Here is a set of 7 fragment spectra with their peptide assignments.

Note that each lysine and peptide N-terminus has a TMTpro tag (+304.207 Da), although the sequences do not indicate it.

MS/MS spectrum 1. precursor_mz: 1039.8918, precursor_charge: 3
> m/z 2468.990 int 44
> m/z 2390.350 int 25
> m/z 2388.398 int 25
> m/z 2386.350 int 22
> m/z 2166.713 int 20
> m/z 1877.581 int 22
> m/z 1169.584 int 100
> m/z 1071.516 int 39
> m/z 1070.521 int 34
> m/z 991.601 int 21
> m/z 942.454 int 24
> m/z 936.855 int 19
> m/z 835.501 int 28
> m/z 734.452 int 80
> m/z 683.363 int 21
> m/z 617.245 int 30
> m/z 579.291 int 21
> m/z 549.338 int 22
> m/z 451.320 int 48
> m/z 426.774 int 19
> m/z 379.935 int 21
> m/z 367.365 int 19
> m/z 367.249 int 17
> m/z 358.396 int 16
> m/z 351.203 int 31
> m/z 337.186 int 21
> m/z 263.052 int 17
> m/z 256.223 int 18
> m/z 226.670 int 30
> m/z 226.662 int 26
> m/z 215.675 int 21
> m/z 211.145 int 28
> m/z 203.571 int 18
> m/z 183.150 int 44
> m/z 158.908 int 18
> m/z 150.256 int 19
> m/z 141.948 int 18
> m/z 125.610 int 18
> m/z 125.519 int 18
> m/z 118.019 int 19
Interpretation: MLYDDAGVPISAMFITPGVTPWK, probability 0.90
What each peak is: y1 at 451.320, b2 at 549.338, y3 at 734.452, y4 at 835.501, b5 at 942.454, y6 at 991.601, b7 at 1070.521, b7 M+1 at 1071.516, b8 at 1169.584

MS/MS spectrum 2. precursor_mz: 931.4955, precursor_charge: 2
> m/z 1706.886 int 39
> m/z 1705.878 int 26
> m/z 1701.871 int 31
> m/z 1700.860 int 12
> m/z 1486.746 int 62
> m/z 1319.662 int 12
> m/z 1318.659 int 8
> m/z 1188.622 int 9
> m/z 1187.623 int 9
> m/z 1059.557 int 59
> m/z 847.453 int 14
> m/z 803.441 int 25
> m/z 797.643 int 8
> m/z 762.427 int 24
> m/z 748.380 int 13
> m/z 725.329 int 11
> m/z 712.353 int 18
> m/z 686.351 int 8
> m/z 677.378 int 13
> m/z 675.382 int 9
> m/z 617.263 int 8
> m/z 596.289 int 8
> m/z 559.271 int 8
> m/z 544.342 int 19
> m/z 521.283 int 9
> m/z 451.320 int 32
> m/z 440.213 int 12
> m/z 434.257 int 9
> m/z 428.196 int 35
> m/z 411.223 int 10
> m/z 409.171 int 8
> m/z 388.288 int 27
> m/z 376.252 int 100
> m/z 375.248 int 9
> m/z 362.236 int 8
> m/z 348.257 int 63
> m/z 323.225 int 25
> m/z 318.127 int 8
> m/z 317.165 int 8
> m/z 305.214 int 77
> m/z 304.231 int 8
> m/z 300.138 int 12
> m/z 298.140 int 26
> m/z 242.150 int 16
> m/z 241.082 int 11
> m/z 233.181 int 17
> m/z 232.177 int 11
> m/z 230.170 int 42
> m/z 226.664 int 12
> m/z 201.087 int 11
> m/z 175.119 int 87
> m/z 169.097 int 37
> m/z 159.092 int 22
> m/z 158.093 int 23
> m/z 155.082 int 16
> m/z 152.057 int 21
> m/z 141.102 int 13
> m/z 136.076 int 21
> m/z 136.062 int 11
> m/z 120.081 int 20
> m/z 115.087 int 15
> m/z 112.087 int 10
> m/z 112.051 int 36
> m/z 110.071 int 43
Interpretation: APAMQPAEIQFAQR, probability 0.99
What each peak is: Imm-R-NH3 at 112.087, Imm-F at 120.081, y1-NH3 at 158.093, y1 at 175.119, int PAE at 298.140, int PAM at 300.138, whole tag at 305.214, a1 at 348.257, b1 at 376.252, int PAEI at 411.223, int PAMQ at 428.196, y4 at 521.283, b3 at 544.342, int PAMQPA at 596.289, b4 at 675.382, y12-H2O^2 at 686.351, y6 at 762.427, b5 at 803.441, y9 at 1059.557, y10 at 1187.623, y10 M+1 at 1188.622, y11 at 1318.659, y11 M+1 at 1319.662, y13 at 1486.746

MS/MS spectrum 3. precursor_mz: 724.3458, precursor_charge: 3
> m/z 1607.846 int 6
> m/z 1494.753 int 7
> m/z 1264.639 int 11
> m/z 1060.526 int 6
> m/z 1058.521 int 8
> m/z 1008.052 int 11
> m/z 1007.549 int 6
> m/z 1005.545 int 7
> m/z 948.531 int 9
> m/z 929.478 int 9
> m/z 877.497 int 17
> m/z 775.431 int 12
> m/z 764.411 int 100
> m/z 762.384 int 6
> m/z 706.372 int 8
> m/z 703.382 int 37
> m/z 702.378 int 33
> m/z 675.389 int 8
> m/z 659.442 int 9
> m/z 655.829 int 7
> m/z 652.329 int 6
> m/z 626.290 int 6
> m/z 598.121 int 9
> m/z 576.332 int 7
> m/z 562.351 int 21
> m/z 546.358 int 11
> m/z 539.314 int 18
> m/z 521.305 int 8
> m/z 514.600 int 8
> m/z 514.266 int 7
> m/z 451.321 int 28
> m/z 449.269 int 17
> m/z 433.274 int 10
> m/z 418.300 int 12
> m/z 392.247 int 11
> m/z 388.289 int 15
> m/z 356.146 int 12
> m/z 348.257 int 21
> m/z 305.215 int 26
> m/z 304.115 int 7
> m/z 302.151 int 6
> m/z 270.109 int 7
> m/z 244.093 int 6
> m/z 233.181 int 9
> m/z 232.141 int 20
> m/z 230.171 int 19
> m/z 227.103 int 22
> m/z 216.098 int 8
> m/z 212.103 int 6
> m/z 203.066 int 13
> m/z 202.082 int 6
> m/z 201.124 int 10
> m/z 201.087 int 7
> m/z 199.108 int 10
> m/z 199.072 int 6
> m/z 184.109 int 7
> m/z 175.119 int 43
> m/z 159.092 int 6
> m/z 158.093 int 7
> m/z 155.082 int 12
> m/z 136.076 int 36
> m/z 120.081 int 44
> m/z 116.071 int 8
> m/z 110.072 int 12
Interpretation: SGLSDLAESLTNDNETNS, probability 0.90
What each peak is: y2-H2O at 202.082, y2-NH3 at 203.066, y3-NH3 at 304.115, whole tag at 305.215, b1 at 392.247, b2 at 449.269, b3 at 562.351, b5 at 764.411, b6 at 877.497, b7 at 948.531

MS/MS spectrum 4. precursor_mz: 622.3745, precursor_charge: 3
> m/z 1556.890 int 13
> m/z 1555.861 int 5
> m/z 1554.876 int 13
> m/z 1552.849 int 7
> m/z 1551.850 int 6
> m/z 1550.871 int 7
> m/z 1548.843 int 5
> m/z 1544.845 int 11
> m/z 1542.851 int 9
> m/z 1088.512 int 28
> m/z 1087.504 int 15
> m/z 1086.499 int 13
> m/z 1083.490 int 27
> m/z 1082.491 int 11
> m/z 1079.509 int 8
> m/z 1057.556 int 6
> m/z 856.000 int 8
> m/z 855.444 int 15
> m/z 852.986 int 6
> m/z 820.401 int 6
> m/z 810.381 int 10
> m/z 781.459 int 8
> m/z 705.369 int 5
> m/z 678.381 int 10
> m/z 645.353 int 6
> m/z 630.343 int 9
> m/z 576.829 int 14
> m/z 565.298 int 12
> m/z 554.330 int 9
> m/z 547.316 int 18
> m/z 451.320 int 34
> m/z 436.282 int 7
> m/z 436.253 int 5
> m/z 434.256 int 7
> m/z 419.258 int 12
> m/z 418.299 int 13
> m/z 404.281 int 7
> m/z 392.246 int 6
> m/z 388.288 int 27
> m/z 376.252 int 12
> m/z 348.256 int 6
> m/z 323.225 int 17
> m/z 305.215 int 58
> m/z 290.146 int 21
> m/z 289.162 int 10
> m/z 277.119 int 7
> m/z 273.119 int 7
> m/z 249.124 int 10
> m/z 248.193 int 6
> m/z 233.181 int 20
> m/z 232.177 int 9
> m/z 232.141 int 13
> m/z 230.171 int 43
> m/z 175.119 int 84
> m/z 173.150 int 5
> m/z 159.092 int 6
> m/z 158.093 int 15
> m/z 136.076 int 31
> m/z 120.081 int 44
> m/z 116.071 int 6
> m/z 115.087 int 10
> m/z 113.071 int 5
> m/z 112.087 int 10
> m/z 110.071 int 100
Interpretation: AKFENLCK, probability 0.90
What each peak is: Imm-F at 120.081, whole tag at 305.215, a1 at 348.256, b1 at 376.252, y1 at 451.320, y2 at 554.330, y4 at 781.459

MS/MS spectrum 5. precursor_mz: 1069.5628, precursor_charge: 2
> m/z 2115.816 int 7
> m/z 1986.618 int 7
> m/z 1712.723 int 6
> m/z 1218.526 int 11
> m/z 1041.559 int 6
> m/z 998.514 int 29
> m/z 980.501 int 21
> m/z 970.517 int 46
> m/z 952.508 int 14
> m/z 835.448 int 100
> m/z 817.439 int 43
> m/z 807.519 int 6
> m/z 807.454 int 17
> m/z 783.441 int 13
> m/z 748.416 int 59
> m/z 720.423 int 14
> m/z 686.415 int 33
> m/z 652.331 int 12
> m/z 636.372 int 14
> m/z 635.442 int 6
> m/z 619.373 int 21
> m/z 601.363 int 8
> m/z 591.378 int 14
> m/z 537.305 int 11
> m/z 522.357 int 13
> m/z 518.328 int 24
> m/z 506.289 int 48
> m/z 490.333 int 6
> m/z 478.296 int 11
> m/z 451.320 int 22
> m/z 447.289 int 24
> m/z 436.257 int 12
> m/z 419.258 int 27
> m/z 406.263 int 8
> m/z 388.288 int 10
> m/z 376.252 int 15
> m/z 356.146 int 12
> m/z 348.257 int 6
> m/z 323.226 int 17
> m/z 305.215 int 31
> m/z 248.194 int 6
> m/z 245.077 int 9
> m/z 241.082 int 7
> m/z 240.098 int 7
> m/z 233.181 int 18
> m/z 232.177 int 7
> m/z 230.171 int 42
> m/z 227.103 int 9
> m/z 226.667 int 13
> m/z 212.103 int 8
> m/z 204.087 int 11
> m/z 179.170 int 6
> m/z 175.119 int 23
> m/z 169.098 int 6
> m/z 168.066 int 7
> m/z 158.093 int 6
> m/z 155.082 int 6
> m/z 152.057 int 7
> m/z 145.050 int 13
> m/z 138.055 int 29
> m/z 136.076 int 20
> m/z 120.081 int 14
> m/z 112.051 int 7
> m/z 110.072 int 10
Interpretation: MTDGYSGSDLTALAK, probability 0.90
What each peak is: Imm-Y at 136.076, whole tag at 305.215, b1 at 436.257, y1 at 451.320, y7^2 at 518.328, y2 at 522.357, b2 at 537.305, y3 at 635.442, b3 at 652.331, y5 at 807.519, b9 at 1218.526

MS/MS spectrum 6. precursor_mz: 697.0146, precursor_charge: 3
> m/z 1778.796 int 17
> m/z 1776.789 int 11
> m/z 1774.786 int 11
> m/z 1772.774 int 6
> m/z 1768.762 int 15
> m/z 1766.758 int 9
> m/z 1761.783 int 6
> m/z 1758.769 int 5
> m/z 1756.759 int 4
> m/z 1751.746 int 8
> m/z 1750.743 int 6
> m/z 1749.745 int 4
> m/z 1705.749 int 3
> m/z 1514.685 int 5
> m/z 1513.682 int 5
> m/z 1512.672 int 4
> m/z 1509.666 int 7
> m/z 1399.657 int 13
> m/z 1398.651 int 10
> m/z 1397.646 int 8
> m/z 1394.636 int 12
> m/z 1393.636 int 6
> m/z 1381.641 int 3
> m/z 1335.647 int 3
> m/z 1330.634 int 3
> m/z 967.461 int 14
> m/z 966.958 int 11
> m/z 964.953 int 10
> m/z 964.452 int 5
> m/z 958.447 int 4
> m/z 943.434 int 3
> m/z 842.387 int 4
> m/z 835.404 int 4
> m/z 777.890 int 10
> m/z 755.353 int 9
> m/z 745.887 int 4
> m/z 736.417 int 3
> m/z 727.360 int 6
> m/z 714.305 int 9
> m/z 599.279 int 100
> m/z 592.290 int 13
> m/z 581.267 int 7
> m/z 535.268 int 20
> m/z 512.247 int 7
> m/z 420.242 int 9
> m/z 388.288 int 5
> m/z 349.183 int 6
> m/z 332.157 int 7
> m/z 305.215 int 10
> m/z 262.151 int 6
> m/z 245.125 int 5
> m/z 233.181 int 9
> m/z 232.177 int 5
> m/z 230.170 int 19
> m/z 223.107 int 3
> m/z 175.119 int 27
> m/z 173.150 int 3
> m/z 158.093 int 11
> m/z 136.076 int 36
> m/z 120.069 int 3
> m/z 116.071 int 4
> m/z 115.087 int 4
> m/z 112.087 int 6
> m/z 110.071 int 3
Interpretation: DDGYSTKDSYSSR, probability 0.99
What each peak is: Imm-R-NH3 at 112.087, Imm-Y at 136.076, y1-NH3 at 158.093, y1 at 175.119, y2-NH3 at 245.125, y2 at 262.151, whole tag at 305.215, y3-NH3 at 332.157, y3 at 349.183, b1 at 420.242, y4 at 512.247, b2 at 535.268, y5-H2O at 581.267, b3 at 592.290, y5 at 599.279, y6 at 714.305, a4 at 727.360, int STKD at 736.417, b8^2 at 745.887, b4 at 755.353, y11^2 at 777.890, y12^2 at 835.404, b5 at 842.387, b6 at 943.434

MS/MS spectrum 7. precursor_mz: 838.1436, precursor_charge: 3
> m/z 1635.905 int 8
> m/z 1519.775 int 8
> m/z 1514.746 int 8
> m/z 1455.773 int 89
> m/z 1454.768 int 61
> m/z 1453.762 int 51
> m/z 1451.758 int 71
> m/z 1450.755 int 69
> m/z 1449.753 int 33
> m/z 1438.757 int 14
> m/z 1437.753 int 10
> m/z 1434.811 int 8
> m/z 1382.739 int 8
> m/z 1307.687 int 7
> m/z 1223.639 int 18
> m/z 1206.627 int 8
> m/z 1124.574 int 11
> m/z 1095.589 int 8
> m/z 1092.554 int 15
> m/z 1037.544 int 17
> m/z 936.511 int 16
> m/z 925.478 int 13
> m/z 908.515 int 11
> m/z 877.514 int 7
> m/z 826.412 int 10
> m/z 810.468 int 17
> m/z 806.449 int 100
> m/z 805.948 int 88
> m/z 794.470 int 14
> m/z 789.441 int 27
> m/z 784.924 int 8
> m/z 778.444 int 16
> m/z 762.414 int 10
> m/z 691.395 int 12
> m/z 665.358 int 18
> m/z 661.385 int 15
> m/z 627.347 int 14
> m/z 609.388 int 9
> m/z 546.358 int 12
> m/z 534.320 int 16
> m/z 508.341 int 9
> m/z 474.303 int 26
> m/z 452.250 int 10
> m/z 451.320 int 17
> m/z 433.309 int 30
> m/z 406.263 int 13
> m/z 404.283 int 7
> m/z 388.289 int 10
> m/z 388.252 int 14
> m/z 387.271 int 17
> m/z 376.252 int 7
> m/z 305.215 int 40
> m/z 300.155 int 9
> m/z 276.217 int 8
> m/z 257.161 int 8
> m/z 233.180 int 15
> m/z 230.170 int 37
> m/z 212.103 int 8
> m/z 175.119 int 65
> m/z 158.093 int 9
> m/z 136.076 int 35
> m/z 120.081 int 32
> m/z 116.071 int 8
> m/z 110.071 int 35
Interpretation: TQMLVTTPEKWDVVTR, probability 0.90
What each peak is: y1-NH3 at 158.093, y1 at 175.119, whole tag at 305.215, b1 at 406.263, y4 at 474.303, b2 at 534.320, b3 at 665.358, b4 at 778.444, b5 at 877.514, y11 at 1635.905

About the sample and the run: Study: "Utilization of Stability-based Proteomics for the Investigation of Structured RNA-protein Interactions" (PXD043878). Species: Homo sapiens. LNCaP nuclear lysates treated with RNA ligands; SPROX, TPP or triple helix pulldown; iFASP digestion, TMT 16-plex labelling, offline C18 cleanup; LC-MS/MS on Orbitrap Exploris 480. Sample details: strain: LNCaP; material: nuclear lysate. The peptides result from digestion with trypsin. Instrument: Orbitrap Exploris 480 (fragmentation by HCD).